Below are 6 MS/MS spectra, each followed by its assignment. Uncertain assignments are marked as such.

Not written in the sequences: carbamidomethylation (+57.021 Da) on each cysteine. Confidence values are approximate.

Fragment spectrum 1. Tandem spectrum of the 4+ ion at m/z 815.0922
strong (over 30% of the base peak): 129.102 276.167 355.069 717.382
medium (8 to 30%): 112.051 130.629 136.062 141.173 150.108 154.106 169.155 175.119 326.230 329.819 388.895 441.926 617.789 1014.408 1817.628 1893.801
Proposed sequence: unknown

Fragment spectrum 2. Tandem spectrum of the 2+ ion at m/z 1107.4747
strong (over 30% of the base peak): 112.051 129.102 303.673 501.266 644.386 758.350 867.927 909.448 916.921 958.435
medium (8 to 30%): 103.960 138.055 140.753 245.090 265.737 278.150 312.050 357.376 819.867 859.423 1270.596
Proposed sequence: unidentified

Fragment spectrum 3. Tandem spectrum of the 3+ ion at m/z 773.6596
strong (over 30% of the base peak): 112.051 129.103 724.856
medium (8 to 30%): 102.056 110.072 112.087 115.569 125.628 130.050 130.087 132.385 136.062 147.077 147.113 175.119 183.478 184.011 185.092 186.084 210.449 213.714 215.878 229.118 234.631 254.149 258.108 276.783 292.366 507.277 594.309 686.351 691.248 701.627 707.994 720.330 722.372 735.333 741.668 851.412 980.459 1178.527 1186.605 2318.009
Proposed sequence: unassigned

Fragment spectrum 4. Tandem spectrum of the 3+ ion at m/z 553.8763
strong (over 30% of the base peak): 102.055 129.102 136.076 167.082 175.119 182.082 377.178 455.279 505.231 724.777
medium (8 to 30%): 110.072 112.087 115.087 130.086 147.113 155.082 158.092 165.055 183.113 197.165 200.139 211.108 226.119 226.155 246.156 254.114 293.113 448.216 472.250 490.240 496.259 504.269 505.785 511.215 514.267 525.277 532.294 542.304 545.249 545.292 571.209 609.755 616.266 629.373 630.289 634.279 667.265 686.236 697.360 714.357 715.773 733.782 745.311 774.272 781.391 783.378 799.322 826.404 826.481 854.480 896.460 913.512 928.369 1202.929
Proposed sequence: unassigned

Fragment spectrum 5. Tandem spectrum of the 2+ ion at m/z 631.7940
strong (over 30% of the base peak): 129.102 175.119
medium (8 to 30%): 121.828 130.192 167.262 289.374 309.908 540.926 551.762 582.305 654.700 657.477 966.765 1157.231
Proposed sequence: no reliable match

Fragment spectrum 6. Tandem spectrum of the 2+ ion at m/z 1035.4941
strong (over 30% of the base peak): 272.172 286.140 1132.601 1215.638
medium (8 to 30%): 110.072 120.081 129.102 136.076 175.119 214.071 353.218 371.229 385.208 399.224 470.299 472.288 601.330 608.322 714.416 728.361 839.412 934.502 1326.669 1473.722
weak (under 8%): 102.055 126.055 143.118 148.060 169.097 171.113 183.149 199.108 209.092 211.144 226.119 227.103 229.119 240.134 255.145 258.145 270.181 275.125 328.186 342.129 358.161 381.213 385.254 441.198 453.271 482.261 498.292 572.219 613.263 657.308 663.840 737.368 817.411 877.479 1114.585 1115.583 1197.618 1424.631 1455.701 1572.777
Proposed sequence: not identified

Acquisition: Organism: Homo sapiens. Mass spectrometer used: Q Exactive HF.